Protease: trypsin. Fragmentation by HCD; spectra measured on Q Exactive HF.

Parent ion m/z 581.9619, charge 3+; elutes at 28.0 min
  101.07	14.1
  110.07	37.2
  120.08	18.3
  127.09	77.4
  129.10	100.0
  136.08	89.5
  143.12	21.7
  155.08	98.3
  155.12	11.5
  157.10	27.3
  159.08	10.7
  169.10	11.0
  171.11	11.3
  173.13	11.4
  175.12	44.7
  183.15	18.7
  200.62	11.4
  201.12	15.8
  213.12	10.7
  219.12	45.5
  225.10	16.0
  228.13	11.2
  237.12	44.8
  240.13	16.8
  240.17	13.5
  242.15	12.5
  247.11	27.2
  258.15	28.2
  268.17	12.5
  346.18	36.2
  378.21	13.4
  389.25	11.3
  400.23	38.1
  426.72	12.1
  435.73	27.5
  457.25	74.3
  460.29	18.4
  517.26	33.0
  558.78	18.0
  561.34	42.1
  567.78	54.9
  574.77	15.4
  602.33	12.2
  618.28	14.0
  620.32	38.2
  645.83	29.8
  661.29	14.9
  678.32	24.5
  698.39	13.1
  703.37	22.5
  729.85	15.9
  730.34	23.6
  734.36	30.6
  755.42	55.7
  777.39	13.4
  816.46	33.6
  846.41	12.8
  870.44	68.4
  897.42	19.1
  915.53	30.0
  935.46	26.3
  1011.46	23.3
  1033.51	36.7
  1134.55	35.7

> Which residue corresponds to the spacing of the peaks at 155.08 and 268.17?
Between the peaks lies a gap of 113.09, matching leucine or isoleucine (L/I), for which the residue mass is 113.08.

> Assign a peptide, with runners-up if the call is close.
1. GPIQLSHNYNYGPAGR (high)

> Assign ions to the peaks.
175.12 -> y(1) | 400.23 -> y(4) | 200.62 -> y(4) 2+ | 457.25 -> y(5) | 620.32 -> y(6) | 734.36 -> y(7) | 897.42 -> y(8) | 1011.46 -> y(9) | 574.77 -> y(10) 2+ | 618.28 -> y(11) 2+ | 155.08 -> b(2) | 268.17 -> b(3) | 729.85 -> y(13)-H2O 2+ | 730.34 -> y(13)-NH3 2+ | 378.21 -> b(4)-H2O | 127.09 -> a(2) | 240.17 -> a(3) | 101.07 -> immonium Q | 110.07 -> immonium H | 136.08 -> immonium Y

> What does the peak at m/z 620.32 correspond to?
m/z 620.32, ion y(6), the last 6 residues (YGPAGR), charge 1+.